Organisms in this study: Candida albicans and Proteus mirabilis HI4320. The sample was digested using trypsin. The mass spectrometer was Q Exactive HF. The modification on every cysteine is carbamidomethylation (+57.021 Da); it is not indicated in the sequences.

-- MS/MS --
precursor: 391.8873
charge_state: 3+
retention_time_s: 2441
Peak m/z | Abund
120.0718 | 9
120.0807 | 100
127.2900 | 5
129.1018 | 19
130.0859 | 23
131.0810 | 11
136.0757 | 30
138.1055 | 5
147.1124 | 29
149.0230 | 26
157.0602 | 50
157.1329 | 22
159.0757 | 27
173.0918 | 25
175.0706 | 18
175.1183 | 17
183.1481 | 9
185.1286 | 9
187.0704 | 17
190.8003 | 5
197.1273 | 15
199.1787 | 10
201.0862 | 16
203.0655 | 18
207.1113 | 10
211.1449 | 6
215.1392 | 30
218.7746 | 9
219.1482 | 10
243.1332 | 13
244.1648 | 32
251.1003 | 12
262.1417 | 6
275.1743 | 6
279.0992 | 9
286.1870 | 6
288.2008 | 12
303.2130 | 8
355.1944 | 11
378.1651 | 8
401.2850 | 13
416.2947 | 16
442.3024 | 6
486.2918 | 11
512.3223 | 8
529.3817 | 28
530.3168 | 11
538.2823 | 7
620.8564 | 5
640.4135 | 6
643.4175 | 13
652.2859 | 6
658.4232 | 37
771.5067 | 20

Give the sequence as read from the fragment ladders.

Precursor neutral mass is 1172.640 Da (m/z 391.8873, charge state 3+).

y series, read from the C-terminus, starting from water plus a proton (19.018):
y1 147.1124: +128.0946 = K
y2 303.2130: +156.1006 = R
y3 416.2947: +113.0817 = L/I
y4 529.3817: +113.0870 = L/I
y5 658.4232: +129.0415 = E
y6 771.5067: +113.0835 = L/I
Taking the last y ion from MH+ leaves 402.14 = a stretch that the mass alone does not identify

From these steps alone: [402.14 Da]LELLRK. Read L as L or I.

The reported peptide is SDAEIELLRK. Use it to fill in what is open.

SDAE weighs 402.139, for the gap of 402.14.
Its calculated mass is 1172.640 Da, and the precursor gives 1172.640.

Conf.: secure, 99%
Fragment assignments: y1-H2O = 129.1018; y1-NH3 = 130.0859; y1 = 147.1124; a2 = 175.0706; b2 = 203.0655; y2-NH3 = 286.1870; y2 = 303.2130; y3 = 416.2947; y8 2+ = 486.2918; y4 = 529.3817; y5-H2O = 640.4135; y5 = 658.4232; y6 = 771.5067